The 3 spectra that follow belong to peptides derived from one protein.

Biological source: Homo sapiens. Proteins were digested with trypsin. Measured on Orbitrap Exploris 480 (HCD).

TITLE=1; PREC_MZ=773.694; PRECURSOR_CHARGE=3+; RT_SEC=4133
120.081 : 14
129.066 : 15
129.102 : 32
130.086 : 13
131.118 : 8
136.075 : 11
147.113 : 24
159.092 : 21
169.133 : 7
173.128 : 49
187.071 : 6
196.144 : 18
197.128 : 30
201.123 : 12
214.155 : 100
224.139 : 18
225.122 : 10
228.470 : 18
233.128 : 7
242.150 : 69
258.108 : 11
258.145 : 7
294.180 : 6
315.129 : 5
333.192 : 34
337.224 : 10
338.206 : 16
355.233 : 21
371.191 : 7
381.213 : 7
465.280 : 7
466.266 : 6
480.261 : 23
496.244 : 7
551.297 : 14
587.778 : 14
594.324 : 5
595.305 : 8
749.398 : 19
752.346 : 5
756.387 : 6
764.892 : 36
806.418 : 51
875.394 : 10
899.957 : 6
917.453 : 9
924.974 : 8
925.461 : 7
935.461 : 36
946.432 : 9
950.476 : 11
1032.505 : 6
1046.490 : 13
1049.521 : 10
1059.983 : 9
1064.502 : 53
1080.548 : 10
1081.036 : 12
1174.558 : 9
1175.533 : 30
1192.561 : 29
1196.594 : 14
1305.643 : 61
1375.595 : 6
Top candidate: SLGEQMGIKENDAACYIDSFK
Estimated confidence: 0.99
Ions assigned: 120.081 immonium F; 129.102 y1-H2O; 130.086 y1-NH3; 136.075 immonium Y; 147.113 y1; 173.128 a2; 201.123 b2; 258.145 b3; 294.180 y2; 381.213 y3; 496.244 y4; 752.346 y13++; 875.394 y7; 946.432 y8; 1059.983 y19++; 1375.595 y12
Probable co-eluting peptide: QILQEEGPTAFWK (2+), giving 242.150 b2; 333.192 y2; 355.233 b3; 480.261 y3; 551.297 y4; 749.398 y6; 806.418 y7; 935.461 y8; 1064.502 y9; 1192.561 y10; 1305.643 y11

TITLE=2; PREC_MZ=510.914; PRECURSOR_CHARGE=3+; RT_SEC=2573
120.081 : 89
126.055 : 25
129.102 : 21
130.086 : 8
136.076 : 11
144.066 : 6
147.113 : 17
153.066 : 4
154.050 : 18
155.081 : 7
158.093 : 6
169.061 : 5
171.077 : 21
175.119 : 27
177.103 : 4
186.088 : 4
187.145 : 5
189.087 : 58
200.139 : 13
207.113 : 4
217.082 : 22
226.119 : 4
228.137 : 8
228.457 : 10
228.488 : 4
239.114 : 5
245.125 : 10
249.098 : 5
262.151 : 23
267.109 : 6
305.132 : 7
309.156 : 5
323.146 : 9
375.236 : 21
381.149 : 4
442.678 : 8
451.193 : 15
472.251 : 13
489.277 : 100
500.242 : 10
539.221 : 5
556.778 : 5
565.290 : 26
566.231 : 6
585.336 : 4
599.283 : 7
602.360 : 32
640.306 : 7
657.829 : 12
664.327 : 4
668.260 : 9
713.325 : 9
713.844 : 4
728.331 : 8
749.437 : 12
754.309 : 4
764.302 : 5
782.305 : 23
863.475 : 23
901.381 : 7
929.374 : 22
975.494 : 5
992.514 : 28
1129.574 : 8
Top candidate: SEGQHENFLNISR
Estimated confidence: 0.99
Ions assigned: 120.081 immonium F; 158.093 y1-NH3; 175.119 y1; 186.088 int(GQ); 189.087 a2; 217.082 b2; 239.114 int(HE-CO); 245.125 y2-NH3; 249.098 int(HE-H2O); 262.151 y2; 267.109 int(HE); 323.146 int(GQH); 375.236 y3; 381.149 int(HEN); 472.251 y4-NH3; 489.277 y4; 539.221 b5; 556.778 y9-NH3++; 565.290 y9++; 585.336 y5-NH3; 602.360 y5; 657.829 y11++; 668.260 b6; 713.844 y12-NH3++; 749.437 y6; 754.309 a7; 764.302 b7-H2O; 782.305 b7; 863.475 y7; 901.381 a8; 929.374 b8; 975.494 y8-NH3; 992.514 y8; 1129.574 y9

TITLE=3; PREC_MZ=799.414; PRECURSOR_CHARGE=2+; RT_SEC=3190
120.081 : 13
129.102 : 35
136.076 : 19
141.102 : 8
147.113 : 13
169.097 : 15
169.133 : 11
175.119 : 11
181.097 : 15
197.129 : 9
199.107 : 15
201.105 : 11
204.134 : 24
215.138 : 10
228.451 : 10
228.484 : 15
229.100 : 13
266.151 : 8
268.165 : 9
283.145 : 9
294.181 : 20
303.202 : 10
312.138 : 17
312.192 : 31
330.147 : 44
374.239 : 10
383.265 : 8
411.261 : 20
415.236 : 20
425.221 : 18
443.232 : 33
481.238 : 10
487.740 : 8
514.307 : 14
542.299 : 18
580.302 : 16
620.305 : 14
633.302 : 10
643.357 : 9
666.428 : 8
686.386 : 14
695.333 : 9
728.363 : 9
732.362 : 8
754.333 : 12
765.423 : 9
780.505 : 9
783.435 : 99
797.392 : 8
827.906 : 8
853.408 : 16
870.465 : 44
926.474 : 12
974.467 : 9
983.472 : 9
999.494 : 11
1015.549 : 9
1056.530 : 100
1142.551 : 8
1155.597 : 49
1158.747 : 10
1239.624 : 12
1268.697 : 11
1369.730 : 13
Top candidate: MPTLVGESPPSQAVGK
Estimated confidence: 0.99
Ions assigned: 129.102 y1-H2O; 147.113 y1; 181.097 int(PT-H2O); 197.129 int(TL-H2O); 199.107 int(PT); 201.105 a2; 204.134 y2; 215.138 int(TL); 229.100 b2; 294.181 int(PTL-H2O); 303.202 y3; 312.138 b3-H2O; 312.192 int(PTL); 330.147 b3; 374.239 y4; 411.261 int(PTLV); 415.236 a4; 425.221 b4-H2O; 443.232 b4; 481.238 int(PPSQA); 514.307 a5; 542.299 b5; 686.386 y7; 728.363 b7; 765.423 y8-H2O; 783.435 y8; 797.392 b8-H2O; 870.465 y9; 1056.530 y11; 1155.597 y12; 1369.730 y14

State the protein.
DNA polymerase theta (POLQ, O75417).